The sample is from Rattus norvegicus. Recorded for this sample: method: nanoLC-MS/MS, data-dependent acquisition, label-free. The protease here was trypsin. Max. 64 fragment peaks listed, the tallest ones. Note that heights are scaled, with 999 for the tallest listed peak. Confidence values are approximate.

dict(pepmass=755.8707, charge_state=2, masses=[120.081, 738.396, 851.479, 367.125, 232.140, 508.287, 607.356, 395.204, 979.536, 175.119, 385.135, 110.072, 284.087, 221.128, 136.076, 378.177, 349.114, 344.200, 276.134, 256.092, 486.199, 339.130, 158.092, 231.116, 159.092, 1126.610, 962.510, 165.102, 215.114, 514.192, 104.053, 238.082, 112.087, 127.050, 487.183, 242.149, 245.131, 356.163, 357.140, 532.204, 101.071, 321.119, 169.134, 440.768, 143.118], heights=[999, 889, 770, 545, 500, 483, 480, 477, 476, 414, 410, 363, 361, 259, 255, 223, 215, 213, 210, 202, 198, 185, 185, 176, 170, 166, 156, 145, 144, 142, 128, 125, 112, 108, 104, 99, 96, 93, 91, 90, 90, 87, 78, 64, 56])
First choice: N(-nh3)GETFQLMVLYGR - 70%
Neutral mass: 1509.727 Da
Explained peaks:
y1+: 175.119
y2+: 232.140
y3+: 395.204
y4+: 508.287
y5+: 607.356
y6+: 738.396
y7+: 851.479
y8+: 979.536
y9+: 1126.610
b3+: 284.087
b4+: 385.135
b5+: 532.204
y1-NH3+: 158.092
y2-NH3+: 215.114
y3-NH3+: 378.177
y8-NH3+: 962.510
b4-H2O+: 367.125
b5-H2O+: 514.192
a2+: 127.050
a3+: 256.092
a4+: 357.140
internal MV: 231.116
internal QL: 242.149
internal LM: 245.131
internal FQ: 276.134
internal LMV: 344.200
imm(Q): 101.071
imm(M): 104.053
imm(R-NH3): 112.087
imm(F): 120.081
imm(Y): 136.076